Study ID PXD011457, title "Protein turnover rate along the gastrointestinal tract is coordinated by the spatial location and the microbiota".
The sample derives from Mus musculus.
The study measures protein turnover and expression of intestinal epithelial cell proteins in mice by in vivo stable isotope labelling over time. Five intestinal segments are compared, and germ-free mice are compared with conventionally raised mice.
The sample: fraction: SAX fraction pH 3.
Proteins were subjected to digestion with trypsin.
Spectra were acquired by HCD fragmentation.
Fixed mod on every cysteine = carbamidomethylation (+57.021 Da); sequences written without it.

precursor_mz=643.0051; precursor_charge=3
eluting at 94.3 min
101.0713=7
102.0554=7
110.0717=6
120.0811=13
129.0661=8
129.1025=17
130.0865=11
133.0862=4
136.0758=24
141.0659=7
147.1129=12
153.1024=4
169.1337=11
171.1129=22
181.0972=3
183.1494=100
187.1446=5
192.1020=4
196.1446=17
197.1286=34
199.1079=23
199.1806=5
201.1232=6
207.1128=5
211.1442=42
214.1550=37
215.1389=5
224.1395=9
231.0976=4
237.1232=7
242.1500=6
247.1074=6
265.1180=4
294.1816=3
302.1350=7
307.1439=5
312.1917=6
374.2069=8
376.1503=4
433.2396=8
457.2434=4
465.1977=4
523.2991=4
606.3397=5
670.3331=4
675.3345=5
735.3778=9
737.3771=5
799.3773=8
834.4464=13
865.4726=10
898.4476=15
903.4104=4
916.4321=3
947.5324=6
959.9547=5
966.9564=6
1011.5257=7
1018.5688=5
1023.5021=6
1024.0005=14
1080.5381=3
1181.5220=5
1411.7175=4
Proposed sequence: QLPIYTEAIVEM(+15.99)YRGK 90%
PTMs: oxidation on M12
Calculated monoisotopic mass: 1925.9921 Da
Backbone bonds with an ion: 7 of 15
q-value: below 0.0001
Protein: Myosin-14 (Myh14, Q6URW6)
Taxon: Mus musculus
Precursor neutral mass: 1925.993 Da
Assignments:
101.0713=7 = a1
102.0554=7 = Imm-E
110.0717=6 = ?
120.0811=13 = ?
129.0661=8 = ?
129.1025=17 = y1-H2O
130.0865=11 = y1-NH3
133.0862=4 = ?
136.0758=24 = Imm-Y
141.0659=7 = ?
147.1129=12 = y1
153.1024=4 = ?
169.1337=11 = ?
171.1129=22 = ?
181.0972=3 = ?
183.1494=100 = ?
187.1446=5 = ?
192.1020=4 = ?
196.1446=17 = ?
197.1286=34 = ?
199.1079=23 = ?
199.1806=5 = ?
201.1232=6 = ?
207.1128=5 = ?
211.1442=42 = ?
214.1550=37 = a2
215.1389=5 = ?
224.1395=9 = b2-H2O
231.0976=4 = ?
237.1232=7 = ?
242.1500=6 = b2
247.1074=6 = ?
265.1180=4 = ?
294.1816=3 = ?
302.1350=7 = int(TEA)
307.1439=5 = ?
312.1917=6 = ?
374.2069=8 = int(PIY)
376.1503=4 = ?
433.2396=8 = ?
457.2434=4 = ?
465.1977=4 = int(YTEA)
523.2991=4 = y4
606.3397=5 = y5-CH4SO
670.3331=4 = y5
675.3345=5 = int(PIYTEA)
735.3778=9 = y6-CH4SO
737.3771=5 = ?
799.3773=8 = y6
834.4464=13 = y7-CH4SO
865.4726=10 = ?
898.4476=15 = y7
903.4104=4 = ?
916.4321=3 = ?
947.5324=6 = y8-CH4SO
959.9547=5 = ?
966.9564=6 = ?
1011.5257=7 = y8
1018.5688=5 = y9-CH4SO
1023.5021=6 = ?
1024.0005=14 = ?
1080.5381=3 = ?
1181.5220=5 = ?
1411.7175=4 = y12-CH4SO